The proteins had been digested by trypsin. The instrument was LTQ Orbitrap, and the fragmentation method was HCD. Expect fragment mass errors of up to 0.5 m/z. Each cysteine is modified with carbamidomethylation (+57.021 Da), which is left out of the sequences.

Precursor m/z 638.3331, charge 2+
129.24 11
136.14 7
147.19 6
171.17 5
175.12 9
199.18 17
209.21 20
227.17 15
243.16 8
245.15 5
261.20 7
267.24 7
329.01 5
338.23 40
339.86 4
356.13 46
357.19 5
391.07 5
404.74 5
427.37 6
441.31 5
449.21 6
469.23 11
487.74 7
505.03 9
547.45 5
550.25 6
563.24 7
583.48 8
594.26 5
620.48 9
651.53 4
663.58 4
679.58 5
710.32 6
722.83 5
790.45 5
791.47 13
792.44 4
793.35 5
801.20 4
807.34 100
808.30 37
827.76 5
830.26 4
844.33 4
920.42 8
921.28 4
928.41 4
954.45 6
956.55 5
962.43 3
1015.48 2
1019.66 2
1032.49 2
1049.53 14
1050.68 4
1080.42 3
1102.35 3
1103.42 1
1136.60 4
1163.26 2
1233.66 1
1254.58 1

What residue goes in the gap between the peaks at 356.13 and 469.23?
The two peaks differ by 113.10; this matches leucine or isoleucine (L/I), residue mass 113.08.

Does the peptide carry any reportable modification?
Yes - an acetaldehyde adduct on the N-terminus.

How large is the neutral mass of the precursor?
It is 1274.652 Da, since (m/z − 1.00728) × 2 gives that value.

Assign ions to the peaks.
147.19 [y1]; 261.20 [y2]; 449.21 [y4]; 563.24 [y5]; 710.32 [y6]; 807.34 [y7]; 920.42 [y8]; 1049.53 [y9]; 1136.60 [y10]; 227.17 [b2]; 356.13 [b3]; 469.23 [b4]; 1015.48 [b9]; 243.16 [y2-H2O]; 1032.49 [y9-NH3]; 209.21 [b2-H2O]; 338.23 [b3-H2O]; 199.18 [a2]; 441.31 [a4]; 357.19 [b3 isotope]; 808.30 [y7 isotope]; 921.28 [y8 isotope]; 1050.68 [y9 isotope]

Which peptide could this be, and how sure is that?
[Delta:H(2)C(2)]-ISEIPFNSTNK 85%

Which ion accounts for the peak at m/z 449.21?
You are looking at y4 at m/z 449.21, which corresponds to the last 4 residues (STNK), charge 1+.

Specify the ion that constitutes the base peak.
The peak at m/z 807.34 is the ion y7, which here means the last 7 residues (PFNSTNK), charge 1+.